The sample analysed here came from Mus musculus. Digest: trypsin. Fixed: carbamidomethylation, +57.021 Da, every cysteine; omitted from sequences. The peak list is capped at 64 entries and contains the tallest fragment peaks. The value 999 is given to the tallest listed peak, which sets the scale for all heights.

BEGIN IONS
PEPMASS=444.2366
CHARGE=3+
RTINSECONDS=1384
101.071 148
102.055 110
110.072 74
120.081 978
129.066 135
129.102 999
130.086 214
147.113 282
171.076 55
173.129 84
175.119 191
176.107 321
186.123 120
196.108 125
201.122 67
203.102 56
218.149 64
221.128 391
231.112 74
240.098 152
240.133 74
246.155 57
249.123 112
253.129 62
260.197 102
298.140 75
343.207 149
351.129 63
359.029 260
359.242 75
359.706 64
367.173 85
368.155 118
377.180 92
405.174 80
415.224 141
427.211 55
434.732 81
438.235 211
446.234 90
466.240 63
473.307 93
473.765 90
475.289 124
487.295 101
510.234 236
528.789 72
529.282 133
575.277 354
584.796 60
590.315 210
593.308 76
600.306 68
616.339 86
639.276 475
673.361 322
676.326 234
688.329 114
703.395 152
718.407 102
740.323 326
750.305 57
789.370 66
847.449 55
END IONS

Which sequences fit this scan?
1. QQQVEKDSQIK | high, 99%

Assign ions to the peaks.
a1 101.07
imm E 102.06
y1-H2O 129.10
y1-NH3 130.09
y1 147.11
b2-NH3 240.10
y2 260.20
y6²⁺ 359.71
b3-H2O 367.17
b3-NH3 368.16
y7-H2O²⁺ 415.22
precursor-H2O³⁺ 438.24
b4-H2O 466.24
y8²⁺ 473.77
y4 475.29
y9-H2O²⁺ 528.79
y9-NH3²⁺ 529.28
y5 590.32
y10-NH3²⁺ 593.31
y6 718.41
y7 847.45